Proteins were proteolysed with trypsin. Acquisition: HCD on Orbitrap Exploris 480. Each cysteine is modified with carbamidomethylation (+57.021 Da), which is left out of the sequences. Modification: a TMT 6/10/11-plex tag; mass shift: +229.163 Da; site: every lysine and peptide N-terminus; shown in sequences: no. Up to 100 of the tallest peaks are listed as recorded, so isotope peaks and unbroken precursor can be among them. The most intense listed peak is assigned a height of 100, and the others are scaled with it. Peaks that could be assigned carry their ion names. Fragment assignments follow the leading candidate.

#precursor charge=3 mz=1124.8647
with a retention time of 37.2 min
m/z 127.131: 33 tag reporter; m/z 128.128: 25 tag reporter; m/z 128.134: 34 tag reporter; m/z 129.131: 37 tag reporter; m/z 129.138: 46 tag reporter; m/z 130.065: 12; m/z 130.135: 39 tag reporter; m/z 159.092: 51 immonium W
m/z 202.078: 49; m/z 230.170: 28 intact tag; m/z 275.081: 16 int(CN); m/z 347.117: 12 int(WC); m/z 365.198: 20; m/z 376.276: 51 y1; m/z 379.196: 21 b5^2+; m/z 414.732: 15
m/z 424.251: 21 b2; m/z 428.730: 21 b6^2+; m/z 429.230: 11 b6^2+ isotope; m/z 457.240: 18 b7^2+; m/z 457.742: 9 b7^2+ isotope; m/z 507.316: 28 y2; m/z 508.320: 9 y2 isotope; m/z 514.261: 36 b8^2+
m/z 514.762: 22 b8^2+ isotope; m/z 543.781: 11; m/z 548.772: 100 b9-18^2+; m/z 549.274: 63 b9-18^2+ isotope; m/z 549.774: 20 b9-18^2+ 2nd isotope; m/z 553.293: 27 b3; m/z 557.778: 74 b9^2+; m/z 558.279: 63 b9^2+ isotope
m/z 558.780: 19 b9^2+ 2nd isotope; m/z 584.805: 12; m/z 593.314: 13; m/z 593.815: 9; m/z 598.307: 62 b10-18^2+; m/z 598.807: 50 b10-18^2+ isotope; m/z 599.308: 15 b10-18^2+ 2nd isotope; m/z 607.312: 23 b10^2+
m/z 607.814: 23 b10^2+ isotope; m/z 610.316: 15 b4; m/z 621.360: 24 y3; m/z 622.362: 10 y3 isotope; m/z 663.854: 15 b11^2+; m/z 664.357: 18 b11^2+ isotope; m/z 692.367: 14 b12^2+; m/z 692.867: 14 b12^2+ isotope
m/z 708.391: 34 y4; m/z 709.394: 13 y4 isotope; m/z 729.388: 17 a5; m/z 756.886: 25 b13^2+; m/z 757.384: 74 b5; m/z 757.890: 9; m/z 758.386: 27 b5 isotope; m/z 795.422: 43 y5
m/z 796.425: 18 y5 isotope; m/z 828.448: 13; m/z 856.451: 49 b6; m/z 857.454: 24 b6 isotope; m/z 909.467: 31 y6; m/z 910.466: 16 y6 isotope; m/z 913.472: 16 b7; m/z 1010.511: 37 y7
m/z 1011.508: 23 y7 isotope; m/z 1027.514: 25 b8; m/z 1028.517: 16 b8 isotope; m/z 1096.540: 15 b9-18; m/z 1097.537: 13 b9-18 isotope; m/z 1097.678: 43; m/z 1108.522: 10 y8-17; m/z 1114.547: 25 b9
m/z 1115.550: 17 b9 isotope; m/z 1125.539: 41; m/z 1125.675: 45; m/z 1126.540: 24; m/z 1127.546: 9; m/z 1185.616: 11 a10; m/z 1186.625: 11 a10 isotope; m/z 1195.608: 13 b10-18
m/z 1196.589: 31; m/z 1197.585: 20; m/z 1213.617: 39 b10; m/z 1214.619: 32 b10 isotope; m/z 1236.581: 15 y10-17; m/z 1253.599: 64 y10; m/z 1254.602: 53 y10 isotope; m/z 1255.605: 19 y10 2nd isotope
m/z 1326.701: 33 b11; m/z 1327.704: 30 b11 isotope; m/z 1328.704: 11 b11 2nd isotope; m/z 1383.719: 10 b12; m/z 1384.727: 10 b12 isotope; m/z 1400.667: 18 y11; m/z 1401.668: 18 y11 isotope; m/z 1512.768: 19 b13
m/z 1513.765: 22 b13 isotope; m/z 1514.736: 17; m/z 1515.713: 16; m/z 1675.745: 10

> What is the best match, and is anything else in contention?
GHEGFVGNSVIGEWCNFGADTNSSNMK
Probability correct: 99%

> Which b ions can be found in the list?
b2, b3, b4, b5, b6, b7, b8, b9, b10, b11, b12 and b13.

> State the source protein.
Glucose-1-phosphate thymidylyltransferase (EU348_01515, A0A411DTS6, Chryseobacterium indologenes), residues 249 to 275.

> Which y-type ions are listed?
y1, y2, y3, y4, y5, y6, y7, y10 and y11.